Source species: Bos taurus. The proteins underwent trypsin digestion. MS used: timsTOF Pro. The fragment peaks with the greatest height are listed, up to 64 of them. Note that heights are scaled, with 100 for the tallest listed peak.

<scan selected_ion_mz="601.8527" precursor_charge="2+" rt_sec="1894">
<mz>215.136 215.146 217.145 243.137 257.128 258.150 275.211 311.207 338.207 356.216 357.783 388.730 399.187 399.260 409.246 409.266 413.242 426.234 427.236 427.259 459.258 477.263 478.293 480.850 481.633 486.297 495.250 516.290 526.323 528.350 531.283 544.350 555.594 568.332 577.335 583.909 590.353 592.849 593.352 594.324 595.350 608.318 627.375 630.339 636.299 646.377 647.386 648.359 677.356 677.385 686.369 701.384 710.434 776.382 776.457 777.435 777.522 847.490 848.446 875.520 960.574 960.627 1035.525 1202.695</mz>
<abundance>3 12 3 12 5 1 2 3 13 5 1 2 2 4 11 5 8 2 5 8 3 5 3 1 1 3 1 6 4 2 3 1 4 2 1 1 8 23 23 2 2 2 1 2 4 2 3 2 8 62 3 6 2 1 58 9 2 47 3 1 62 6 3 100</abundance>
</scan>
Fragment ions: y2+ +KK 275.211; y4+ +SD 477.263; y5+ +L 590.353; y6+ +S 677.385; y7+ +V 776.457; y7++ 388.730; y8+ +A 847.490; y9+ +L 960.574; b2+ +EI 243.137; b3+ +L 356.216; b4+ +A 427.259; b5+ +V 526.323; y4-H2O+ 459.258; b3-H2O+ 338.207; b4-H2O+ 409.246; b6-H2O+ 595.350; a2+ 215.136; a4+ 399.260; precursor-H2O++ 592.849; precursor-NH3++ 593.352; precursor+ 1202.695
First choice: EILAVSLSDKK, 99%
Formula: C53H95N13O18 | Mass error: -0.8 ppm | Intensity explained: 77% | Backbone bonds with an ion: 7 of 10 | Protein match: Complement C3 (C3, Q2UVX4) | Location: 802-812 | Taxon: Bos taurus | Neutral mass: 1201.691 Da